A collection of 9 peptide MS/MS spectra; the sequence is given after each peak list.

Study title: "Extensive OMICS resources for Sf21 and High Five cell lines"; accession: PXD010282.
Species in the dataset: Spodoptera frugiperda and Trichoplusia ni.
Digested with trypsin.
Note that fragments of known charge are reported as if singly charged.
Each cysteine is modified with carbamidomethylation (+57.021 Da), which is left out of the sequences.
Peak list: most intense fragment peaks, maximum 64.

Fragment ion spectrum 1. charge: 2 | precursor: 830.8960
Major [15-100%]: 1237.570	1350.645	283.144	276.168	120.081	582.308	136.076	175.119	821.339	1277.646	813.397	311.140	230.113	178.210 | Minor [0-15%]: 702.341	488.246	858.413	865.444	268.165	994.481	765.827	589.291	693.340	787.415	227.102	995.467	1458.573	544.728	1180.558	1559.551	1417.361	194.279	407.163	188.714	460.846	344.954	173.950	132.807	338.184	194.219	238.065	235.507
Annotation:
175.119  y1
276.168  y2
488.246  y4
589.291  y5
865.444  y7
994.481  y8
1180.558  y10
1237.570  y11
1350.645  y12
311.140  b2
283.144  a2
120.081  immonium F
136.076  immonium Y
Best hit: FYLGGEEYLTPDTR
ID confidence: high
Also possible: none in contention
Modifications: none
Explained intensity: 55%
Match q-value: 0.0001
Taxon: Trichoplusia ni

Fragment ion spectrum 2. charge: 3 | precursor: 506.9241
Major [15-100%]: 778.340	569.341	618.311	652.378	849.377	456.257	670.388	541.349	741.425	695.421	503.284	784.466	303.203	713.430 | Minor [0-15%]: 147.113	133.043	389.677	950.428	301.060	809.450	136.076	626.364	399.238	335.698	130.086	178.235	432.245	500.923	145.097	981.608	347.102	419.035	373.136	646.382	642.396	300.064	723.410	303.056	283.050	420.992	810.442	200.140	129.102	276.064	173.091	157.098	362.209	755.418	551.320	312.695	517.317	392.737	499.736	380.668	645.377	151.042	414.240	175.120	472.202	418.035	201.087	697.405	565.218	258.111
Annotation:
147.113  y1
303.203  y3
432.245  y4
503.284  y5
618.311  y6
778.340  y7
389.677  y7^2+
849.377  y8
950.428  y9
399.238  b3
456.257  b4
569.341  b5
670.388  b6
335.698  b6^2+
741.425  b7
129.102  y1-H2O
130.086  y1-NH3
414.240  y4-H2O
380.668  y7-H2O^2+
652.378  b6-H2O
723.410  b7-H2O
362.209  b7-H2O^2+
499.736  b9-H2O^2+
541.349  a5
642.396  a6
713.430  a7
500.923  precursor-H2O^3+
145.097  int(TA-CO)
157.098  int(GV)
173.091  int(TA)
201.087  int(AE)
258.111  int(AEG)
276.064  int(CD)
347.102  int(ACD)
373.136  int(DAEG)
133.043  immonium C(cam)
Best hit: RLEGLTACDAEGVK
ID confidence: high
Also possible: none in contention
Modifications: only the fixed ones
Explained intensity: 81%
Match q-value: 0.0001
Taxon: Trichoplusia ni

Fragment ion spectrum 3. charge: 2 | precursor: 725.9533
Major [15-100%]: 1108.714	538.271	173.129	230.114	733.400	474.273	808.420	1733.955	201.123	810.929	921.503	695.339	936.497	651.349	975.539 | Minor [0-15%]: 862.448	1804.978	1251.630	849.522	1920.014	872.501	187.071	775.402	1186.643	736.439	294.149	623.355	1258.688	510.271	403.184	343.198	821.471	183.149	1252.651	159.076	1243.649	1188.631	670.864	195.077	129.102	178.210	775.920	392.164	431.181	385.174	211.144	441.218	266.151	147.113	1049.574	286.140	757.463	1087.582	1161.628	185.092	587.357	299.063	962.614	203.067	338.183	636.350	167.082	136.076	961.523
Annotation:
147.113  y1
1108.714  y10
230.114  b2
343.198  b3
129.102  y1-H2O
Best hit: TQLPAQNVLLILK
ID confidence: fairly high
Also possible: none in contention
Modifications: none
Explained intensity: 19%
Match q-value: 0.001
Taxon: Trichoplusia ni

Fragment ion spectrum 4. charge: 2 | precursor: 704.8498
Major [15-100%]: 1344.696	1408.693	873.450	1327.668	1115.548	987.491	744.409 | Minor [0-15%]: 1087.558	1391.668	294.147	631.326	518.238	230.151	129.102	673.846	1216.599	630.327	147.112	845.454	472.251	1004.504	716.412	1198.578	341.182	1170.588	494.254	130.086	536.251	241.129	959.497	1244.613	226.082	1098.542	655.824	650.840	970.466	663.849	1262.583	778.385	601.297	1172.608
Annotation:
147.112  y1
294.147  y2
536.251  y4
778.385  y6
518.238  b4
631.326  b5
744.409  b6
873.450  b7
987.491  b8
494.254  b8^2+
1115.548  b9
1262.583  b10
129.102  y1-H2O
130.086  y1-NH3
230.151  y2-CH4SO
472.251  y4-CH4SO
601.297  y5-CH4SO
241.129  b2-NH3
970.466  b8-NH3
716.412  a6
845.454  a7
959.497  a8
1087.558  a9
1408.693  precursor
Best hit: TRMELLENQM[+15.9949]K
ID confidence: high
Also possible: none in contention
Modifications: oxidation on M10
Explained intensity: 56%
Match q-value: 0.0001

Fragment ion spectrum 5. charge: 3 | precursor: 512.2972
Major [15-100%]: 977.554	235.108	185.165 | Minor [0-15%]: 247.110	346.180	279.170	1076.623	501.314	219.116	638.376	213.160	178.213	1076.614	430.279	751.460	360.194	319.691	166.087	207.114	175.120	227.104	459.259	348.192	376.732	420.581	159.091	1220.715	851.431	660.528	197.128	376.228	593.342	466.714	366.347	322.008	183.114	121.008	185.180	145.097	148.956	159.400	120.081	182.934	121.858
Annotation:
175.120  y1
430.279  y4
501.314  y5
638.376  y6
319.691  y6^2+
751.460  y7
376.228  y7^2+
977.554  y9
1076.623  y10
213.160  b2
360.194  b3
459.259  b4
185.165  a2
197.128  int(VP)
219.116  int(VM[+15.9949]-CO)
227.104  int(PE)
247.110  int(VM[+15.9949])
346.180  int(VM[+15.9949]V)
Best hit: LVM[+15.9949]VVPEIHALAAR
ID confidence: high
Also possible: none in contention
Modifications: oxidation on M3
Explained intensity: 73%
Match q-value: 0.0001

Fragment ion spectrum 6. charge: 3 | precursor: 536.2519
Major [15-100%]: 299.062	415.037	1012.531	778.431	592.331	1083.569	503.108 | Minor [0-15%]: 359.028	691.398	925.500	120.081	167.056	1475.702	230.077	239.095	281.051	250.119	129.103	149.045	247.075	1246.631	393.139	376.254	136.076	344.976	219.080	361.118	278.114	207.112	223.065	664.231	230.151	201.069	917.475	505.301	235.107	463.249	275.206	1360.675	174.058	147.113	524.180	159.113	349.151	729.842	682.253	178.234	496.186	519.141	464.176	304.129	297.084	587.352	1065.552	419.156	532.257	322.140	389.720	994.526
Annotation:
147.113  y1
275.206  y2
376.254  y3
505.301  y4
592.331  y5
691.398  y6
778.431  y7
389.720  y7^2+
925.500  y8
463.249  y8^2+
1012.531  y9
1083.569  y10
1246.631  y11
1360.675  y12
1475.702  y13
247.075  b2
361.118  b3
524.180  b4
682.253  b6
129.103  y1-H2O
994.526  y9-H2O
1065.552  y10-H2O
729.842  y13-NH3^2+
219.080  a2
496.186  a4
207.112  int(YA-CO)
230.077  int(DN)
230.151  int(TK)
235.107  int(YA)
250.119  int(NY-CO)
278.114  int(NY)
304.129  int(YAS-H2O)
322.140  int(YAS)
349.151  int(NYA)
393.139  int(DNY)
464.176  int(DNYA)
120.081  immonium F
136.076  immonium Y
Best hit: MDNYASFSVSETKK
ID confidence: high
Also possible: none in contention
Modifications: none
Explained intensity: 52%
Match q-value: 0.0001

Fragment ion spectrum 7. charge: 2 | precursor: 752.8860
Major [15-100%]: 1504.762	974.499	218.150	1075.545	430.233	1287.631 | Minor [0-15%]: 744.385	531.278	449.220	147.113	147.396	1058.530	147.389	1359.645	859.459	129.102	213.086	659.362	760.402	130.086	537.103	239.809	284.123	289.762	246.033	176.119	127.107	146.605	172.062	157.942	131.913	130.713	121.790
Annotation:
147.113  y1
218.150  y2
430.233  y4
531.278  y5
449.220  b3
659.362  b5
760.402  b6
859.459  b7
974.499  b8
1075.545  b9
1287.631  b11
129.102  y1-H2O
130.086  y1-NH3
1058.530  b9-NH3
744.385  precursor-NH3^2+
1504.762  precursor
213.086  int(PD)
284.123  int(PDA)
Best hit: RYEPLTVDTPDAK
ID confidence: high
Also possible: none in contention
Modifications: none
Explained intensity: 88%
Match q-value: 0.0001
Taxon: Trichoplusia ni

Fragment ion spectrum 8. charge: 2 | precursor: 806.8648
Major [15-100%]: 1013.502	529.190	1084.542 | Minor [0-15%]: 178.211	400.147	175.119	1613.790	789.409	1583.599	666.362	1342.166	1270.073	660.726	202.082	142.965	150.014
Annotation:
175.119  y1
666.362  y5
1013.502  y8
1084.542  y9
400.147  b4
529.190  b5
202.082  int(SN)
Best hit: [-17.0265]-QSSNEAPSYSEFKR
ID confidence: fairly high
Also possible: none in contention
Modifications: cyclisation to pyroglutamate on the N-terminus
Explained intensity: 79%
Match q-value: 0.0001
Taxon: Trichoplusia ni

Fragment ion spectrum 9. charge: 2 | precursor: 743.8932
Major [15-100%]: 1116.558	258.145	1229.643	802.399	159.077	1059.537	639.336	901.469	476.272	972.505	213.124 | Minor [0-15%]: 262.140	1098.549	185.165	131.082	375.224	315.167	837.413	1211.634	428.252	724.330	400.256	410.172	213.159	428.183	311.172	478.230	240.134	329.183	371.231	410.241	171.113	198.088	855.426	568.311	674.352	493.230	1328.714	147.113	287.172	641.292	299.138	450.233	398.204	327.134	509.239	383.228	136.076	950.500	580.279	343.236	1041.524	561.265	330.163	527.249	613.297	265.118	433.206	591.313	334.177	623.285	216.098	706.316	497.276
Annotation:
147.113  y1
262.140  y2
375.224  y3
476.272  y4
639.336  y5
802.399  y6
901.469  y7
972.505  y8
1059.537  y9
1116.558  y10
1229.643  y11
1328.714  y12
159.077  b2
258.145  b3
371.231  b4
428.252  b5
1041.524  y9-H2O
1098.549  y10-H2O
1211.634  y11-H2O
240.134  b3-H2O
410.241  b5-H2O
497.276  b6-H2O
568.311  b7-H2O
131.082  a2
343.236  a4
400.256  a5
171.113  int(AV)
185.165  int(VL-CO)
198.088  int(GSA-H2O)
213.159  int(VL)
216.098  int(GSA)
265.118  int(YT)
299.138  int(YY-CO)
315.167  int(GSAV)
327.134  int(YY)
329.183  int(LGSA)
334.177  int(AVY)
410.172  int(YYT-H2O)
428.183  int(YYT)
493.230  int(YTID)
527.249  int(VYYT)
136.076  immonium Y
Best hit: SAVLGSAVYYTIDK
ID confidence: high
Also possible: none in contention
Modifications: none
Explained intensity: 88%
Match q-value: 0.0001
Taxon: Trichoplusia ni